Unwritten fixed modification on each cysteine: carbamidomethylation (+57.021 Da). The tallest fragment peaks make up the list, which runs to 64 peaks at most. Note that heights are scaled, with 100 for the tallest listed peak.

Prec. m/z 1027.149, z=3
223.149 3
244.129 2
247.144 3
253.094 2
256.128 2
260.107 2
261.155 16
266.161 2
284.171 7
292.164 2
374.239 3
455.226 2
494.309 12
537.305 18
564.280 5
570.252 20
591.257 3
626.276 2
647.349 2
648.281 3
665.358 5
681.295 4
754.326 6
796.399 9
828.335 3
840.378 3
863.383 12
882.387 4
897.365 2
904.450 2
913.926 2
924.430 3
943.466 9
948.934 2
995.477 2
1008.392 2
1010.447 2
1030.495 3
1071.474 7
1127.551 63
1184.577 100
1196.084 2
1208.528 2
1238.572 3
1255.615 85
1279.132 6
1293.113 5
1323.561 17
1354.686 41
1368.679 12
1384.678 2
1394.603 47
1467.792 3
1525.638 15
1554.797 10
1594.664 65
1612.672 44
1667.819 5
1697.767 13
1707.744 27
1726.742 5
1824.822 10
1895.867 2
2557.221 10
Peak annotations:
| m/z | ion |
|---|---|
| 261.16 | y(2) |
| 374.24 | y(3) |
| 537.31 | y(4) |
| 665.36 | y(5) |
| 796.40 | y(6) |
| 943.47 | y(7) |
| 1030.50 | y(8) |
| 1127.55 | y(9) |
| 564.28 | y(9)²⁺ |
| 1184.58 | y(10) |
| 1255.62 | y(11) |
| 1354.69 | y(12) |
| 1554.80 | y(14) |
| 292.16 | b(2) |
| 455.23 | b(3) |
| 570.25 | b(4) |
| 1071.47 | b(8) |
| 1208.53 | b(9) |
| 1323.56 | b(10) |
| 1394.60 | b(11) |
| 1525.64 | b(12) |
| 1612.67 | b(13) |
| 863.38 | b(14)²⁺ |
| 1824.82 | b(15) |
| 1895.87 | b(16) |
| 244.13 | y(2)-NH3 |
| 1238.57 | y(11)-NH3 |
| 1667.82 | y(15)-H2O |
| 681.30 | b(5)-NH3 |
| 924.43 | b(7)-H2O |
| 754.33 | b(12)-H2O²⁺ |
| 1594.66 | b(13)-H2O |
| 1707.74 | b(14)-H2O |
| 253.09 | int. HD |
| 260.11 | int. MQ |
| 591.26 | int. PSFMQ |
Candidates, best first:
1) KYYDQPFEHDAMSIVAGPSFMQYLNK 99%
Elemental formula: C141H203N33O41S2
Species: Nitrososphaera viennensis
Observed mass: 3078.425 Da

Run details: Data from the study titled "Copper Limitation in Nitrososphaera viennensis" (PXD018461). Sampled organism(s): Nitrososphaera viennensis EN76. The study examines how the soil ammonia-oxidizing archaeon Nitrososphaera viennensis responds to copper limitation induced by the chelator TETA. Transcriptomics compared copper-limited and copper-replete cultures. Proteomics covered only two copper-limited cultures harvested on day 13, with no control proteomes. The sample: strain: EN76; material: cells; treatment: copper limitation (TETA chelator); time: 13 days; extract: TRIzol protein extract. The enzyme used for digestion was trypsin. What were the spectra measured on? Q Exactive Plus. Multiply charged fragments may be listed at their singly charged m/z, since the data were charge-deconvoluted.